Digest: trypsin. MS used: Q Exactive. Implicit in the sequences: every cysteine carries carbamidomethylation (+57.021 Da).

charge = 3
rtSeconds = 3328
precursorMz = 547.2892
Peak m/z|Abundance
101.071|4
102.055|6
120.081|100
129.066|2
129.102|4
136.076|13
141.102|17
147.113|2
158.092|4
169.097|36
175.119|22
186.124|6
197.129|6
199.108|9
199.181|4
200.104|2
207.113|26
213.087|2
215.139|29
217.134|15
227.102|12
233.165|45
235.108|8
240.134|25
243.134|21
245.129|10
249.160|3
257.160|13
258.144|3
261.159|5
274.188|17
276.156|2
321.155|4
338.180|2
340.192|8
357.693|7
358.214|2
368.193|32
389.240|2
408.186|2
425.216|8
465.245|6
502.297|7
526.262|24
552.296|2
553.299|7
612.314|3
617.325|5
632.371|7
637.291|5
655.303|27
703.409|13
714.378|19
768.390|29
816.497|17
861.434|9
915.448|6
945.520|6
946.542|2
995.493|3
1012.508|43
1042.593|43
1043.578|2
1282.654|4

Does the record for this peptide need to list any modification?
No reportable modification.

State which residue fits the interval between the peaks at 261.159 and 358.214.
The gap amounts to 97.055; the matching residue is proline (P) at residue mass 97.053.

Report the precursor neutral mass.
Mass (neutral) 1638.846 Da, computed as (m/z − 1.00728) × 3.

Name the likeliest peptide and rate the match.
1) FIPAAQPFLETSYR (0.99)

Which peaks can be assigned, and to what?
120.081 Imm-F, 233.165 a2, 1012.508 y8, 169.097 int PA, 368.193 int PAAQ, 768.390 y6, 655.303 y5, 240.134 int PAA, 526.262 y4, 175.119 y1, 141.102 int PA-CO, 217.134 int PF-CO, 136.076 Imm-Y, 245.129 int PF, 425.216 y3, 915.448 y7, 102.055 Imm-E, 465.245 int PAAQP, 261.159 b2, 637.291 y5-H2O, 101.071 Imm-Q, 158.092 y1-NH3, 321.155 y2-NH3, 1282.654 y11, 612.314 int PAAQPF, 995.493 y8-NH3, 200.104 int AQ, 358.214 b3, 338.180 y2, 408.186 y3-NH3
Looks chimeric with: ELLEIPELAESIKR [z=3] - 243.134 b2, 632.371 y5, 703.409 y6, 816.497 y7, 1042.593 y9